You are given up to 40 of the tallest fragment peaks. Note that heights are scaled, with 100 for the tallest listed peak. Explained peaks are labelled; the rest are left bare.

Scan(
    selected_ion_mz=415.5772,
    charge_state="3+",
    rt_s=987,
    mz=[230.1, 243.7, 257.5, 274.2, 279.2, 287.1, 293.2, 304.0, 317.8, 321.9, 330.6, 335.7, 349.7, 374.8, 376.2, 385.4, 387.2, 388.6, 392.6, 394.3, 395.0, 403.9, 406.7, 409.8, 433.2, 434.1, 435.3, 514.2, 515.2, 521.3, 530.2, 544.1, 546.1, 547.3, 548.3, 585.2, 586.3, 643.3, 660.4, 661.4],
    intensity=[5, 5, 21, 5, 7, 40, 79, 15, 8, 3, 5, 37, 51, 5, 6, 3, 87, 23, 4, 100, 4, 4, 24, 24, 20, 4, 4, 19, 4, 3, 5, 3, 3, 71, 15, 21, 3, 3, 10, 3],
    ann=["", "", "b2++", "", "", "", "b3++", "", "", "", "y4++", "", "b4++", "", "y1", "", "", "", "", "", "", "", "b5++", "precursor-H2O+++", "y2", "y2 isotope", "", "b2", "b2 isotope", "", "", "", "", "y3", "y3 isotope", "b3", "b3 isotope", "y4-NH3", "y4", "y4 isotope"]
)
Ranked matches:
1. (tmt)-M(ox)HAINGK(tmt) [confident, 99%]
Modifications: a TMT 6/10/11-plex tag on the N-terminus, oxidation on M1 and a TMT 6/10/11-plex tag on K7
Precursor mass error: -1.2 ppm
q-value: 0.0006
Neutral mass: 1243.710 Da
Stretches of unproven order: M1-H2

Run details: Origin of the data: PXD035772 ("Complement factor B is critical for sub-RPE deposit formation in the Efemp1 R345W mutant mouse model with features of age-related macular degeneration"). Organism: Mus musculus. Digestion was done with trypsin. Instrument: Orbitrap Fusion Lumos (fragmentation by CID). Expect fragment mass errors of up to 0.5 m/z.